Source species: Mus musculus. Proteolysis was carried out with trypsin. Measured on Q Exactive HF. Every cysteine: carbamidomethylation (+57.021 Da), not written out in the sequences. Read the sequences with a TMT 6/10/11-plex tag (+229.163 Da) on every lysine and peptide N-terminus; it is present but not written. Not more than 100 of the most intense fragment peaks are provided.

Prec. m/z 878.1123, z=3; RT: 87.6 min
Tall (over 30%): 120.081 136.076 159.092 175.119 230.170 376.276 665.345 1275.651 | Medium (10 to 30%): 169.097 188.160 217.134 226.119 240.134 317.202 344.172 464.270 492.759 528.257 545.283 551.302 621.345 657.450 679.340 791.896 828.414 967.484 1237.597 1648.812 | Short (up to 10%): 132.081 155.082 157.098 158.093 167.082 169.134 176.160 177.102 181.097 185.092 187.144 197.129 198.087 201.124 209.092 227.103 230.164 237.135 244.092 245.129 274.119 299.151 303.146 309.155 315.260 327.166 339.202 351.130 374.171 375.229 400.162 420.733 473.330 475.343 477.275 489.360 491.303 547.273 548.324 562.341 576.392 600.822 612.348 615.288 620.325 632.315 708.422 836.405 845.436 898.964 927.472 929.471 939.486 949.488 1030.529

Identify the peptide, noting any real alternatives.
SFSNYRPFEPQTLGFSPSWR (0.99)

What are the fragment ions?
| m/z | ion |
|---|---|
| 230.170 | intact tag |
| 665.345 | b4 |
| 175.119 | y1 |
| 120.081 | imm F |
| 136.076 | imm Y |
| 1275.651 | y11 |
| 159.092 | imm W |
| 967.484 | b6-NH3 |
| 679.340 | b9++ |
| 226.119 | int(PQ) |
| 528.257 | y4-NH3 |
| 492.759 | b6++ |
| 1648.812 | y14 |
| 545.283 | y4 |
| 828.414 | b5 |
| 791.896 | b11++ |
| 464.270 | b2 |
| 217.134 | int(PF-CO) |
| 551.302 | b3 |
| 344.172 | y2-NH3 |
| 317.202 | b1 |
| 158.093 | y1-NH3 |
| 927.472 | b14++ |
| 185.092 | int(SP) |
| 898.964 | b13++ |
| 836.405 | y7 |
| 374.171 | int(PFE) |
| 949.488 | y8 |
| 327.166 | int(PQT) |
| 274.119 | int(SW) |
| 245.129 | int(PF) |
| 209.092 | int(EP-H2O) |
| 632.315 | y5 |
| 167.082 | int(SP-H2O) |
| 157.098 | int(SP-CO) |
| 309.155 | int(PQT-H2O) |
| 227.103 | int(EP) |
| 615.288 | y5-NH3 |

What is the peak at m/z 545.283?
You are looking at y4 at m/z 545.283, which corresponds to the last 4 residues (PSWR), charge 1+.

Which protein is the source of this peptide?
Selenide, water dikinase 2 (Sephs2, P97364), residues 34 to 53.

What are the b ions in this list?
b1, b2, b3, b4, b5, b6, b9, b11, b13 and b14.

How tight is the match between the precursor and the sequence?
The m/z calculates to 878.1097, so the error is +2.9 ppm.